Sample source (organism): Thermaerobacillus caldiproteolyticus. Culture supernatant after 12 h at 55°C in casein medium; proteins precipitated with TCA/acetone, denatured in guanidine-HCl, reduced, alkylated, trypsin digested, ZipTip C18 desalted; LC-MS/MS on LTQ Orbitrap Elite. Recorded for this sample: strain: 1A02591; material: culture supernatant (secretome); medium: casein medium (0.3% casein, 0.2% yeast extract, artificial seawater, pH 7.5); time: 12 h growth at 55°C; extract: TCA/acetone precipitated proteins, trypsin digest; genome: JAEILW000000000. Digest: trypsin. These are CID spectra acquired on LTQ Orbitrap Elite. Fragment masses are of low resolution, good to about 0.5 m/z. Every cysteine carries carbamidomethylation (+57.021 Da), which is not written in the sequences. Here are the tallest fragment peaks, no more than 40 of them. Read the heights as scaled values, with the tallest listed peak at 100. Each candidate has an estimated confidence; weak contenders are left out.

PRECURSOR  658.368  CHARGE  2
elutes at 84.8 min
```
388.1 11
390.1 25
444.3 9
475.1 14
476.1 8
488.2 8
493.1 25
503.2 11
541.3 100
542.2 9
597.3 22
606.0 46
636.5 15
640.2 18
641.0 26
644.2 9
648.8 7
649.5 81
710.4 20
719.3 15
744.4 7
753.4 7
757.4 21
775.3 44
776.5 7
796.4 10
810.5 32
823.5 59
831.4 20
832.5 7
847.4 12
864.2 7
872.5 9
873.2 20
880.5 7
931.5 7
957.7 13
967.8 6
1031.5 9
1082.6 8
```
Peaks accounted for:
y4 444.3
b5-H2O 488.2
y5 541.3
y5 13C 542.2
y6-H2O 636.5
b7-H2O 644.2
prec-H2O(2+) 649.5
y7 753.4
b8-H2O 757.4
b8 775.3
b8 13C 776.5
y8 810.5
b9 872.5
b11 1082.6
Possible identities:
1) TADAFGVLPPISK (confidence 99%)
Molecular formula: C61H98N14O18 | Calculated mass: 1314.7184 Da | Bonds covered: 5 of 12 | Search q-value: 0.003 | Protein match: Phosphoenolpyruvate carboxykinase (ATP) (pckA, A0A7V9Z4I8) | Taxon: Thermaerobacillus caldiproteolyticus | Neutral mass: 1314.721 Da | Termini: one end was not made by the enzyme | Residues the ladder does not order: T1-F5, V7-L8, P10-I11, S12-K13